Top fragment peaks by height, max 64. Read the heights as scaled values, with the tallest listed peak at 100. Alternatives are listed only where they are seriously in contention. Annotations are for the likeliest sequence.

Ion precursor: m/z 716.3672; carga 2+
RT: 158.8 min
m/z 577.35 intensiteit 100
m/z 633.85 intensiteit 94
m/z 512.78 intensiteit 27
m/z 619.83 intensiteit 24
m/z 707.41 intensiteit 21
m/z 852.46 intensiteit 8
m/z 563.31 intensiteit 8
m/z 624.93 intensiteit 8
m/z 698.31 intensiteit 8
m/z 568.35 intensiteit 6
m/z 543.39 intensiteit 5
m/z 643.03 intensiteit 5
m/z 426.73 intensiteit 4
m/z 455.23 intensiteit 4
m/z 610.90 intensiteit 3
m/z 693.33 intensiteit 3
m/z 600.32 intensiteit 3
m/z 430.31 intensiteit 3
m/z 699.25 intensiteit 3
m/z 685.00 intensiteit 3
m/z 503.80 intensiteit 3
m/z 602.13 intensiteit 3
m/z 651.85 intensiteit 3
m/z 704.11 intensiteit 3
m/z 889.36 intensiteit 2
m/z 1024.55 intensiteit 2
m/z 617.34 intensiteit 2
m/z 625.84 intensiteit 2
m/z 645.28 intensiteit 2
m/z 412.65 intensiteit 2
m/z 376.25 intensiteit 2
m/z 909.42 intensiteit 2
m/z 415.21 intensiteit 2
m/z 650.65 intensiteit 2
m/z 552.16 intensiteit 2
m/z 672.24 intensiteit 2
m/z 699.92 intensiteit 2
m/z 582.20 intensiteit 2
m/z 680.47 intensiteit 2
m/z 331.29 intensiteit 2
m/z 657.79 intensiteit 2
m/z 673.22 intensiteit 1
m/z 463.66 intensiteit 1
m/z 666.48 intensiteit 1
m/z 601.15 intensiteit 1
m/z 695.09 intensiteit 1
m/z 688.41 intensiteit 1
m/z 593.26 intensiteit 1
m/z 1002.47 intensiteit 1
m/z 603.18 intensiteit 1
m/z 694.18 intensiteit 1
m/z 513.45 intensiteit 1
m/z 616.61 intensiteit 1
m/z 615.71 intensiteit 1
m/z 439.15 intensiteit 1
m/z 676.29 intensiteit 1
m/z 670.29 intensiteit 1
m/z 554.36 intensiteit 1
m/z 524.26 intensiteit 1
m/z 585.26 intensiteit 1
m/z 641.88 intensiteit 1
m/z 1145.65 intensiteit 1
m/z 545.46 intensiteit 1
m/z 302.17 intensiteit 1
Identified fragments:
889.36 → y_8
430.31 → b_2
543.39 → b_3
600.32 → b_4
852.46 → b_6
426.73 → b_6²⁺
455.23 → b_7²⁺
1024.55 → b_8
512.78 → b_8²⁺
577.35 → b_9²⁺
633.85 → b_10²⁺
707.41 → prec-H2O²⁺
601.15 → b_4 13C
Hits:
1) (+229.16)-TVIGDHGDELF (low)
2) (+229.16)-TVIGDHGDEIF (low)
Mass alone cannot separate the I and L versions.

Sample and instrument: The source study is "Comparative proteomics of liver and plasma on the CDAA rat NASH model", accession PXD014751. The origin of the sample is Rattus norvegicus. Recorded for this sample: strain: Han Wistar (RjHan:WI); time: 12 weeks on diet; diet: CDAA and CSAA animals mixed in one TMT plex. Proteins were subjected to digestion with trypsin. The instrument was Orbitrap Fusion Lumos, and the fragmentation method was CID. The fragment scans are low resolution (about ±0.5 m/z).